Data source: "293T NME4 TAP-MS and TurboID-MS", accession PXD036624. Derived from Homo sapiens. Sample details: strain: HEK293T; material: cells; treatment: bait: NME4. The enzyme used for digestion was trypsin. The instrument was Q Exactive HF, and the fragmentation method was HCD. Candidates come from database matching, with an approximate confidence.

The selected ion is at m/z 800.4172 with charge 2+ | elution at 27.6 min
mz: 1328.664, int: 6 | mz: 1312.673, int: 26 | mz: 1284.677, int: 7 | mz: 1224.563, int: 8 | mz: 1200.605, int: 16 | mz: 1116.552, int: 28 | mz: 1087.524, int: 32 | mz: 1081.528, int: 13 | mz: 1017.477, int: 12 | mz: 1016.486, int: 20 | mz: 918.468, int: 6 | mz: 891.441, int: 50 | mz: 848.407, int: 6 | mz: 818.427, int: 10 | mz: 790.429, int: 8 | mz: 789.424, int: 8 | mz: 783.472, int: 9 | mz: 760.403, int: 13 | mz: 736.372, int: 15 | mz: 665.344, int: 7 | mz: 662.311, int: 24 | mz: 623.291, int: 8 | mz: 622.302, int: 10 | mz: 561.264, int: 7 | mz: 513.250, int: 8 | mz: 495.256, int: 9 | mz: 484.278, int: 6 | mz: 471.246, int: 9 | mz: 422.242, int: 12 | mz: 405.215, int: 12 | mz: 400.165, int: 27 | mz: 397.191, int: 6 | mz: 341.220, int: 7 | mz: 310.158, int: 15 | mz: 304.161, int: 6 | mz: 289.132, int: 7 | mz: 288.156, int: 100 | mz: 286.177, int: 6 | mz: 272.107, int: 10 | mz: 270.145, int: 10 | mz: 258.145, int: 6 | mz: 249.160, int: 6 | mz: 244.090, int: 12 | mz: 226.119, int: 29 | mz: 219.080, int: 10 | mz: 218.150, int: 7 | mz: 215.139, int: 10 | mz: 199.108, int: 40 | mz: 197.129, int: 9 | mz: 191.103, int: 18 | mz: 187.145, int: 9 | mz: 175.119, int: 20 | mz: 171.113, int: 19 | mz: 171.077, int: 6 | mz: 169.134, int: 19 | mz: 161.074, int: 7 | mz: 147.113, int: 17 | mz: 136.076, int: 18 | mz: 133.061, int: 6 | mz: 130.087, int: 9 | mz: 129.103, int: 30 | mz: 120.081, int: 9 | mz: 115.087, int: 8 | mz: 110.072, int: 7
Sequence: (+26)-GGKPEPPAMPQPVPTA (30%) / none of these (70%)
Neutral mass: 1598.820 Da
Assignments:
mz: 1328.664, int: 6 none | mz: 1312.673, int: 26 b13 | mz: 1284.677, int: 7 a13 | mz: 1224.563, int: 8 none | mz: 1200.605, int: 16 none | mz: 1116.552, int: 28 b11 | mz: 1087.524, int: 32 none | mz: 1081.528, int: 13 none | mz: 1017.477, int: 12 none | mz: 1016.486, int: 20 none | mz: 918.468, int: 6 none | mz: 891.441, int: 50 b9 | mz: 848.407, int: 6 none | mz: 818.427, int: 10 none | mz: 790.429, int: 8 none | mz: 789.424, int: 8 none | mz: 783.472, int: 9 none | mz: 760.403, int: 13 b8 | mz: 736.372, int: 15 none | mz: 665.344, int: 7 none | mz: 662.311, int: 24 none | mz: 623.291, int: 8 internal-PEPPAM | mz: 622.302, int: 10 internal-PPAMPQ | mz: 561.264, int: 7 none | mz: 513.250, int: 8 none | mz: 495.256, int: 9 b5 | mz: 484.278, int: 6 y5 | mz: 471.246, int: 9 none | mz: 422.242, int: 12 internal-PQPV | mz: 405.215, int: 12 none | mz: 400.165, int: 27 none | mz: 397.191, int: 6 internal-PPAM | mz: 341.220, int: 7 none | mz: 310.158, int: 15 none | mz: 304.161, int: 6 none | mz: 289.132, int: 7 none | mz: 288.156, int: 100 y3 | mz: 286.177, int: 6 none | mz: 272.107, int: 10 none | mz: 270.145, int: 10 y3-H2O | mz: 258.145, int: 6 none | mz: 249.160, int: 6 none | mz: 244.090, int: 12 none | mz: 226.119, int: 29 none | mz: 219.080, int: 10 none | mz: 218.150, int: 7 none | mz: 215.139, int: 10 none | mz: 199.108, int: 40 none | mz: 197.129, int: 9 none | mz: 191.103, int: 18 y2 | mz: 187.145, int: 9 none | mz: 175.119, int: 20 none | mz: 171.113, int: 19 none | mz: 171.077, int: 6 none | mz: 169.134, int: 19 none | mz: 161.074, int: 7 none | mz: 147.113, int: 17 none | mz: 136.076, int: 18 none | mz: 133.061, int: 6 none | mz: 130.087, int: 9 none | mz: 129.103, int: 30 none | mz: 120.081, int: 9 none | mz: 115.087, int: 8 none | mz: 110.072, int: 7 none